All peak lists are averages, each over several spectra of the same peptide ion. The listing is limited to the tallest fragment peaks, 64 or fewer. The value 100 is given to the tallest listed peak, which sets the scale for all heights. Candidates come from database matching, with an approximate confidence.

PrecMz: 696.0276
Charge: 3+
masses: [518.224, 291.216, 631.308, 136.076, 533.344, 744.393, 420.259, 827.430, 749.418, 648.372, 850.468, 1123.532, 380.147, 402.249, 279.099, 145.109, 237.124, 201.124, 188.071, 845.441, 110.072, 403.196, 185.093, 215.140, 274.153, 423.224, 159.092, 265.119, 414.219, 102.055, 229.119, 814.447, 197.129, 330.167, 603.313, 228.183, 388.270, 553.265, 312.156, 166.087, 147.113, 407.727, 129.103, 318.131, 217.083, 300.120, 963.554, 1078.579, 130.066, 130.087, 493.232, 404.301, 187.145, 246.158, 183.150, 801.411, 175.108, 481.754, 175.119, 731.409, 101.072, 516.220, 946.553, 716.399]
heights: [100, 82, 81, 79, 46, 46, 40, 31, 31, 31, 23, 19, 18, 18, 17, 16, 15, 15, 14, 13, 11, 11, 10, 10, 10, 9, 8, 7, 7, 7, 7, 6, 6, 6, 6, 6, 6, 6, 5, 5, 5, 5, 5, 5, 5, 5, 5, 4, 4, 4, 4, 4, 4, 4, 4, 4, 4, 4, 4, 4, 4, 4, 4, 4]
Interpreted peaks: 291.22 is y1 +K(itraq4), 420.26 is y2 +E, 533.34 is y3 +L, 648.37 is y4 +D, 749.42 is y5 +T, 850.47 is y6 +T, 963.55 is y7 +L, 1078.58 is y8 +D, 274.15 is b1 +(itraq4)-E, 403.20 is b2 +E, 518.22 is b3 +D, 631.31 is b4 +I, 744.39 is b5 +L, 845.44 is b6 +T, 1123.53 is b8 +YD, 402.25 is y2-H2O, 731.41 is y5-H2O, 827.43 is b6-H2O, 246.16 is a1, 603.31 is a4, 716.40 is a5, 187.15 is LT-CO internal, 197.13 is LT-H2O internal, 201.12 is DI-CO internal, 215.14 is LT internal, 217.08 is TD internal, 229.12 is DI internal, 237.12 is TY-CO internal, 265.12 is TY internal, 279.10 is YD internal, 300.12 is TTD-H2O internal, 312.16 is DLT-H2O internal, 318.13 is TTD internal, 330.17 is DLT internal, 380.15 is TYD internal, 493.23 is LTYD internal, 102.06 is Imm-E, 136.08 is Imm-Y, 145.11 is intact tag
Ranked matches:
1. (itraq4)-EEDILTYDLTTDLEK(itraq4) | confident, 99%
PTMs: an iTRAQ 4-plex tag on the N-terminus and an iTRAQ 4-plex tag on K15

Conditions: In terms of species, the sample is from Plasmodium falciparum. Spectra were acquired by HCD fragmentation.